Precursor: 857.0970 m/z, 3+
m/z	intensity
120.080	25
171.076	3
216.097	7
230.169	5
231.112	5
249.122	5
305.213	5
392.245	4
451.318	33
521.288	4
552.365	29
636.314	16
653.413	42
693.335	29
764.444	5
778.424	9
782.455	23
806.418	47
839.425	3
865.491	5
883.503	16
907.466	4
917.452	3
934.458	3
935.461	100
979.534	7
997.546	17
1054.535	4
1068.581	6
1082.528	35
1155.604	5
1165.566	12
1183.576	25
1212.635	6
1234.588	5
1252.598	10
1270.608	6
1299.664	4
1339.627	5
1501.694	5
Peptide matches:
1. [+304.2071]-SEN[+0.9840]GLEFTSSGSANTETTK[+304.2071]: 99%
Molecular formula: C95[13C]14H175N23[15N]4O43
Monoisotopic mass: 2568.2688 Da
Mass error: +0.1 ppm
Intensity explained: 97%
Bonds covered: 18 of 18
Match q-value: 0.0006
Source protein: Non-selective voltage-gated ion channel VDAC1 (Vdac1, Q60932)
Taxon: Mus musculus
Measured neutral mass: 2568.269 Da
Interpreted peaks:
120.080	25	imm(F)
171.076	3	?
216.097	7	int(NT)
230.169	5	?
231.112	5	int(FT-H2O)
249.122	5	int(FT)
305.213	5	cleaved tag
392.245	4	b1
451.318	33	y1
521.288	4	b2
552.365	29	y2
636.314	16	b3
653.413	42	y3
693.335	29	b4
764.444	5	y4-H2O
778.424	9	a5
782.455	23	y4
806.418	47	b5
839.425	3	?
865.491	5	y5-H2O
883.503	16	y5
907.466	4	a6
917.452	3	b6-H2O
934.458	3	?
935.461	100	b6
979.534	7	y6-H2O
997.546	17	y6
1054.535	4	a7
1068.581	6	y7
1082.528	35	b7
1155.604	5	y8
1165.566	12	b8-H2O
1183.576	25	b8
1212.635	6	y9
1234.588	5	?
1252.598	10	b9-H2O
1270.608	6	b9
1299.664	4	y10
1339.627	5	b10-H2O
1501.694	5	b12

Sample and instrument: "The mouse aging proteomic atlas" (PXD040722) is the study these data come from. The sample is from Mus musculus. Recorded for this sample: strain: C57BL/6J; genotype: wild type; mixed in run: ages 6, 15, 24 and 30 months. Cleaved with trypsin. Analysis was carried out on Orbitrap Fusion Lumos.